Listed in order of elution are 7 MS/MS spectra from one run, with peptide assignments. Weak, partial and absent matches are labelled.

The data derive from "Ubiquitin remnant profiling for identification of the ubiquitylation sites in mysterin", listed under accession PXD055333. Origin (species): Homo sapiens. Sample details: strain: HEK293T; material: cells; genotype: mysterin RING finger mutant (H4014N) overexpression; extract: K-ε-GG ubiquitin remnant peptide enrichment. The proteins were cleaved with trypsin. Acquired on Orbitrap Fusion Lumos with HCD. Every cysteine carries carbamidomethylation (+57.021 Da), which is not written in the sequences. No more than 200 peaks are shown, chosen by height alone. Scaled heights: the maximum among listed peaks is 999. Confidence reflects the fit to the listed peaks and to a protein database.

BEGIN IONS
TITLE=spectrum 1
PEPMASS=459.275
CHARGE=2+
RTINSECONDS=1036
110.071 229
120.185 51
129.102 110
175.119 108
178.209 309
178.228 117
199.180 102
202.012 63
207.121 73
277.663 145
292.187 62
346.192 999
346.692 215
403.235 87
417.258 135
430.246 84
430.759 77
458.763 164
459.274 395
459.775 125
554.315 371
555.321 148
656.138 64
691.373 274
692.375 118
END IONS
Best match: unassigned

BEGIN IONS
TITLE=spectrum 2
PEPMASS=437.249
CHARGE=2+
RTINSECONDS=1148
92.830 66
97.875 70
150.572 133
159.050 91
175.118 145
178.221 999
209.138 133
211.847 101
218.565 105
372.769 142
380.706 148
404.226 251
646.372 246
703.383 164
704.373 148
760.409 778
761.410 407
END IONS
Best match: IGGK[+114.0429]GTAR [98%]
Matched intensity: 52%; Bond coverage: 5 of 7
Fragment assignments: y_1 = 175.12; y_7++ = 380.71; y_4 = 404.23; y_5 = 646.37; y_6 = 703.38; y_7 = 760.41; y_7 iso1 = 761.41

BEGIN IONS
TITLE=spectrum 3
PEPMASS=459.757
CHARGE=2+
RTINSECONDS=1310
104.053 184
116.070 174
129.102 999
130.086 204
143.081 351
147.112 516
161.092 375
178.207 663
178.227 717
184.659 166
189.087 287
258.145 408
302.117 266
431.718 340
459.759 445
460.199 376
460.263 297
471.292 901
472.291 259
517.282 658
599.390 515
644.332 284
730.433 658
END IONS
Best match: STMKPVQK [95%]
Matched intensity: 66%; Bond coverage: 5 of 7; Source protein: Endoplasmic reticulum chaperone BiP (HSPA5, P11021)
Fragment assignments: imm. M = 104.05; y_1-H2O = 129.10; y_1-NH3 = 130.09; y_1 = 147.11; a_2 = 161.09; b_2 = 189.09; y_2-NH3 = 258.15; b_3-H2O = 302.12; precursor++ = 459.76; precursor++ iso1 = 460.26; y_4 = 471.29; y_4 iso1 = 472.29; y_5 = 599.39; b_6 = 644.33; y_6 = 730.43

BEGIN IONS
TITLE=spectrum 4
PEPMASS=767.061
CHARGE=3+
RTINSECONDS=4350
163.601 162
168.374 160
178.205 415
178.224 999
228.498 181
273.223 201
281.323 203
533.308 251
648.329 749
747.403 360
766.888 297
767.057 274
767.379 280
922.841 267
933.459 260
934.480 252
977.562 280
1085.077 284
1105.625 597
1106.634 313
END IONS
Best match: unidentified

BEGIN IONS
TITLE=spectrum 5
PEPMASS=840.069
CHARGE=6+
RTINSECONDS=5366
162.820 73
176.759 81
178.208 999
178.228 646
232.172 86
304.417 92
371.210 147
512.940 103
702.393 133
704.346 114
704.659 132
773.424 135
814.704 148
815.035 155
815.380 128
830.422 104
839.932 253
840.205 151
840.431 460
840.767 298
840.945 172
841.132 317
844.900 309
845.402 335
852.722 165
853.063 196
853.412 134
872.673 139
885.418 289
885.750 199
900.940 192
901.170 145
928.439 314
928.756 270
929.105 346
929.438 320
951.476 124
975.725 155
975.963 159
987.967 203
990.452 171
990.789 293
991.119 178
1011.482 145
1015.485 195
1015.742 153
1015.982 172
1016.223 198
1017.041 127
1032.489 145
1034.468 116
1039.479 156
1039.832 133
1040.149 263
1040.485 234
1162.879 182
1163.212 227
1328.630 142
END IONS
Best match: none found

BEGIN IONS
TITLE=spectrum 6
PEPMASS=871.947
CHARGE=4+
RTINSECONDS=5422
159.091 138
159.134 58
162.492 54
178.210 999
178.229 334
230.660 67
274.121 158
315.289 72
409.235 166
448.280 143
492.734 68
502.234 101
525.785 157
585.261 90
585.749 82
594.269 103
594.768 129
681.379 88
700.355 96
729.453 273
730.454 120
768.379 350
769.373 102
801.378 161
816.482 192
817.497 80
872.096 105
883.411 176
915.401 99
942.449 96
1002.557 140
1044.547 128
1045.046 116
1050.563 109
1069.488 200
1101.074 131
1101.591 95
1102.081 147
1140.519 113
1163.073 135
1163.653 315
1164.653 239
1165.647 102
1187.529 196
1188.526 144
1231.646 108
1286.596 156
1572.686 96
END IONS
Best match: none found

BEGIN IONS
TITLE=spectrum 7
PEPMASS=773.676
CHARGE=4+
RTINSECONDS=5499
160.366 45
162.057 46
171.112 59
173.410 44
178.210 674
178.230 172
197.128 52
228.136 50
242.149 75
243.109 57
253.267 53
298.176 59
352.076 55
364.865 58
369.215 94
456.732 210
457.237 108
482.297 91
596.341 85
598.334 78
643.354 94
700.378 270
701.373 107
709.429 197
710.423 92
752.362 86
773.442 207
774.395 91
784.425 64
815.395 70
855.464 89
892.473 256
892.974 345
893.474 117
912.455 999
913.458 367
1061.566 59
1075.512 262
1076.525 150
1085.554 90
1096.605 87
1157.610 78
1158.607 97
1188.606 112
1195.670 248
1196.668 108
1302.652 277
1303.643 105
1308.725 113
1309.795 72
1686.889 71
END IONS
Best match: no reliable match